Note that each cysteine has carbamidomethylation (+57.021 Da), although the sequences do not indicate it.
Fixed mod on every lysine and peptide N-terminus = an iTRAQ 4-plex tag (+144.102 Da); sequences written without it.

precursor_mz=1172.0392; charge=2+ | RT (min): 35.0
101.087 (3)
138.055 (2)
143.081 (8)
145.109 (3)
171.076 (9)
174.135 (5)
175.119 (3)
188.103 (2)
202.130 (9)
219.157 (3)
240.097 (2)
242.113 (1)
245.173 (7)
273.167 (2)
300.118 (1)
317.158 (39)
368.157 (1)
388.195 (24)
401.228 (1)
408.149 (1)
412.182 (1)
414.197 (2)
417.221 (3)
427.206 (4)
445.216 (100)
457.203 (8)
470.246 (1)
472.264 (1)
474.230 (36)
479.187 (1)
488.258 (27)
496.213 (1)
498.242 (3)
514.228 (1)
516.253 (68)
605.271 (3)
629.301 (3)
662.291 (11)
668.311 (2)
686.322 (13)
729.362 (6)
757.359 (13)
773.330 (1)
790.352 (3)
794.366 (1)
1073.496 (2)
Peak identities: 175.119 is y1 +R, 474.230 is y4 +P[Oxidation]GE, 605.271 is y5 +M, 662.291 is y6 +G, 790.352 is y7 +Q, 1073.496 is y10 +P[Oxidation]GL, 202.130 is b1 +G, 317.158 is b2 +D, 388.195 is b3 +A, 445.216 is b4 +G, 516.253 is b5 +A, 629.301 is b6 +P[Oxidation], 686.322 is b7 +G, 757.359 is b8 +A, 457.203 is y4-NH3, 773.330 is y7-NH3, 427.206 is b4-H2O, 498.242 is b5-H2O, 668.311 is b7-H2O, 174.135 is a1, 417.221 is a4, 488.258 is a5, 729.362 is a8, 143.081 is internal-P[Oxidation]G-CO, 171.076 is internal-P[Oxidation]G, 242.113 is internal-GAP[Oxidation], 300.118 is internal-P[Oxidation]GE, 412.182 is internal-P[Oxidation]GAP[Oxidation]G, 514.228 is internal-P[Oxidation]GSQGA, 145.109 is tag ion
Assignment: GDAGAP[Oxidation]GAP[Oxidation]GSQGAP[Oxidation]GLQGMP[Oxidation]GER, probability 0.75
Precursor neutral mass: 2342.064 Da

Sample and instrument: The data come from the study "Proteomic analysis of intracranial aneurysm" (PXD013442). The analysed material came from Homo sapiens. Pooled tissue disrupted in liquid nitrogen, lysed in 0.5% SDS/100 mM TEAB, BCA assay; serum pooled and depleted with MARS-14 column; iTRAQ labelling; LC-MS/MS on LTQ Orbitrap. Experimental condition: material: brain vessel tissue; groups in itraq mix: control and three intracranial aneurysm subgroups (pooled). Peptides were generated by digestion with trypsin. How were the spectra acquired? On LTQ Orbitrap, using HCD.